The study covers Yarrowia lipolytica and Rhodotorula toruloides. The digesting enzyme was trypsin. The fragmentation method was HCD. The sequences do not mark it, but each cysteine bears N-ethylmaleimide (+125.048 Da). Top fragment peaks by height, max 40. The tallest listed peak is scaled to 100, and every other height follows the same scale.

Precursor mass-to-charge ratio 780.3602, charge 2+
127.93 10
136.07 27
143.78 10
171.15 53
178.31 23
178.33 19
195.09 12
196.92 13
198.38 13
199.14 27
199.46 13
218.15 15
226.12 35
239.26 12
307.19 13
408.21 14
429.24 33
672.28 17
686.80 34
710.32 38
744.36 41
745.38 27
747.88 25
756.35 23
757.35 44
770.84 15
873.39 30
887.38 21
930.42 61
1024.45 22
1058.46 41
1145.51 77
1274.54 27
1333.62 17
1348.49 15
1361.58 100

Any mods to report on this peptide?
No, none.

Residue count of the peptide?
It has 14 residues.

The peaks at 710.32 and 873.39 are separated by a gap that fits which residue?
The two peaks differ by 163.07; this matches tyrosine (Y), residue mass 163.06.

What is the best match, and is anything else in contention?
VVSESQGYSYGPMR (confidence 99%)

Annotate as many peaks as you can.
136.07 (immonium Y), 171.15 (a2), 199.14 (b2), 672.28 (y12-H2O++), 710.32 (y6), 873.39 (y7), 930.42 (y8), 1058.46 (y9), 1145.51 (y10), 1274.54 (y11), 1361.58 (y12)